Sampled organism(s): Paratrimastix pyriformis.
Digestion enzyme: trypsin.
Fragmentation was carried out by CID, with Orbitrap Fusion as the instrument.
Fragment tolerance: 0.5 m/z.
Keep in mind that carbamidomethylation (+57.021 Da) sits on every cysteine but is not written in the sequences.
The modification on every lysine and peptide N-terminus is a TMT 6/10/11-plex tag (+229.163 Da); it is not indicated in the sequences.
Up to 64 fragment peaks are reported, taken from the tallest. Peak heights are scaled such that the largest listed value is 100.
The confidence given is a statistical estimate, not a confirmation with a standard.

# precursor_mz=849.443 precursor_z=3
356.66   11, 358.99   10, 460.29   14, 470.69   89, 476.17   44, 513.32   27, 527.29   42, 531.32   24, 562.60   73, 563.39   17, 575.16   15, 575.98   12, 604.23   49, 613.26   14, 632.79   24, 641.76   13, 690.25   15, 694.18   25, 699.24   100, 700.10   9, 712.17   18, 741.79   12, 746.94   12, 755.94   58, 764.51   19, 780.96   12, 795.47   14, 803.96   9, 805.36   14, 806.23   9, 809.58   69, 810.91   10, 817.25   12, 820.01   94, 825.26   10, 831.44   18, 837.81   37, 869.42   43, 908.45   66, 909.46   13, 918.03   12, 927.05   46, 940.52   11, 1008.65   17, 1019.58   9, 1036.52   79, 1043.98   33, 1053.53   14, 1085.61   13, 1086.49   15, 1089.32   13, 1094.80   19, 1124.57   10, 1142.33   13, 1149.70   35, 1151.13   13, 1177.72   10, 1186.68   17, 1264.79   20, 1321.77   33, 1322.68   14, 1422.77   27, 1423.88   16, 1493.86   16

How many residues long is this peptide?
Peptide length = 21 residues.

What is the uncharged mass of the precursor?
It is 2545.307 Da, since (m/z − 1.00728) × 3 gives that value.

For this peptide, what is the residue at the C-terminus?
It is arginine (R).

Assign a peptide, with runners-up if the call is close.
MDVHIDIATGDLQVDYATLAR
Confidence: 0.99

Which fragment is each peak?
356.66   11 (b4++), 358.99   10 (none), 460.29   14 (y4), 470.69   89 (b6++), 476.17   44 (b2), 513.32   27 (y5-H2O), 527.29   42 (b7++), 531.32   24 (y5), 562.60   73 (none), 563.39   17 (none), 575.16   15 (b3 or y10++), 575.98   12 (none), 604.23   49 (none), 613.26   14 (b9++), 632.79   24 (y11++ or b10-H2O++), 641.76   13 (b10++), 690.25   15 (none), 694.18   25 (y6 or b4-H2O), 699.24   100 (b11++), 700.10   9 (none), 712.17   18 (y13++ or b4), 741.79   12 (none), 746.94   12 (none), 755.94   58 (b12++), 764.51   19 (none), 780.96   12 (none), 795.47   14 (none), 803.96   9 (y15++), 805.36   14 (none), 806.23   9 (none), 809.58   69 (y7), 810.91   10 (b13-H2O++), 817.25   12 (none), 820.01   94 (b13++), 825.26   10 (none), 831.44   18 (none), 837.81   37 (none), 869.42   43 (b14++), 908.45   66 (y8), 909.46   13 (y8 isotope), 918.03   12 (y17++ or b15-H2O++), 927.05   46 (b15++), 940.52   11 (b6), 1008.65   17 (b16++), 1019.58   9 (y9-NH3), 1036.52   79 (y9), 1043.98   33 (b17++), 1053.53   14 (b7), 1085.61   13 (none), 1086.49   15 (none), 1089.32   13 (none), 1094.80   19 (b18++), 1124.57   10 (b8), 1142.33   13 (b19-H2O++), 1149.70   35 (y10), 1151.13   13 (b19++), 1177.72   10 (b20-H2O++), 1186.68   17 (b20++), 1264.79   20 (y11), 1321.77   33 (y12), 1322.68   14 (y12 isotope), 1422.77   27 (y13), 1423.88   16 (y13 isotope), 1493.86   16 (y14)

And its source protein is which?
Glycoprotein 25l (PAPYR_1553, A0ABQ8UWD0), residues 109 to 129.

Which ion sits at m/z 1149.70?
m/z 1149.70 represents y10, namely the last 10 residues (LQVDYATLAR), charge 1+.